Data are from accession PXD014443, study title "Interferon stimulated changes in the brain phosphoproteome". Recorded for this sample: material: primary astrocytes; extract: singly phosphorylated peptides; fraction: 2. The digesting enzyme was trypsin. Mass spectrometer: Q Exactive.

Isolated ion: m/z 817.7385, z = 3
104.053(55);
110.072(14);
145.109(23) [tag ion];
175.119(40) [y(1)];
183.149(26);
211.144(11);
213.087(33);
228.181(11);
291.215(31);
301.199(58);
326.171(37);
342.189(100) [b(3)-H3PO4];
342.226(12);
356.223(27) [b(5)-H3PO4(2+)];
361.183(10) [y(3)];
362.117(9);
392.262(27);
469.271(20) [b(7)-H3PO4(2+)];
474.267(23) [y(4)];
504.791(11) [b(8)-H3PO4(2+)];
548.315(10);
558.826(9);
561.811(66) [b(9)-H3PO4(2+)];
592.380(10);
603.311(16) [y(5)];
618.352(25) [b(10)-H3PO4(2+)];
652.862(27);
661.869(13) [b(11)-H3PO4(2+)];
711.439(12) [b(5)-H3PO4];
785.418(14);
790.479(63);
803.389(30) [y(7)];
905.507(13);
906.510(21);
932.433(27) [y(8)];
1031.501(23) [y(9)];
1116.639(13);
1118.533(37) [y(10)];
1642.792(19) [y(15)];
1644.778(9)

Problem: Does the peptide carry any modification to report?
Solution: Yes: an iTRAQ 4-plex tag on the N-terminus, phosphorylation on S3 and an iTRAQ 4-plex tag on K5.

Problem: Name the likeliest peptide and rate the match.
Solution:
1. [iTRAQ4plex]-AGS[Phospho]PK[iTRAQ4plex]PEANLSVEAEEIGER (prob. 0.99)

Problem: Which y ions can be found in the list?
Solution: y1, y3, y4, y5, y7, y8, y9, y10 and y15.

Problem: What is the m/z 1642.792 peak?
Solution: The m/z 1642.792 peak is y(15), meaning the last 15 residues (PEANLSVEAEEIGER), charge 1+.

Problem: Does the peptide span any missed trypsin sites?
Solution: None present.

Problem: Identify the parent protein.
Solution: InaD-like protein (Patj, Q63ZW7), residues 480 to 499.